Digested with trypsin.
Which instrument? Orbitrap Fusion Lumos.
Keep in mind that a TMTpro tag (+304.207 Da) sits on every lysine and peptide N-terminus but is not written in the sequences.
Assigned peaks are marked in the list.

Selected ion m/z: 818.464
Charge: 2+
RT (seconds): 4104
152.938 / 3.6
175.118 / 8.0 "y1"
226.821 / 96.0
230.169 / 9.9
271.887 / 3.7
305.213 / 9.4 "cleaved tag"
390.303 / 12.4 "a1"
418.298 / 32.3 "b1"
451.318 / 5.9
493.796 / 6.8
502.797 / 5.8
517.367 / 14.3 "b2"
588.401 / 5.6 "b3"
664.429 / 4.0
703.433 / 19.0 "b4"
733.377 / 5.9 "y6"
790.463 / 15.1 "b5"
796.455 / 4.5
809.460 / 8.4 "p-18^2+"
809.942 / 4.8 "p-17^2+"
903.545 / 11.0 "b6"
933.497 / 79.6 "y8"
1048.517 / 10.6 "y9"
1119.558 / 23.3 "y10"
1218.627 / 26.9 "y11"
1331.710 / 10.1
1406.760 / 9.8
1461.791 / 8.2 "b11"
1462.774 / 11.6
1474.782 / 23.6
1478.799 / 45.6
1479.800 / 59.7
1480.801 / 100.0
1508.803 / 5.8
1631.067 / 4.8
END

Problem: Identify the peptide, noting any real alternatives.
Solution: LVADSITSQLER
Confidence: 0.99

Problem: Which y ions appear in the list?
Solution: y1, y6, y8, y9, y10 and y11.

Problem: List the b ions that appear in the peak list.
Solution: b1, b2, b3, b4, b5, b6 and b11.

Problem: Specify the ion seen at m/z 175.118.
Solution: The ion y1 gives the peak at m/z 175.118; it corresponds to the last residue (R), charge 1+.

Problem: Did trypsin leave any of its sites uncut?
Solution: No missed cleavages.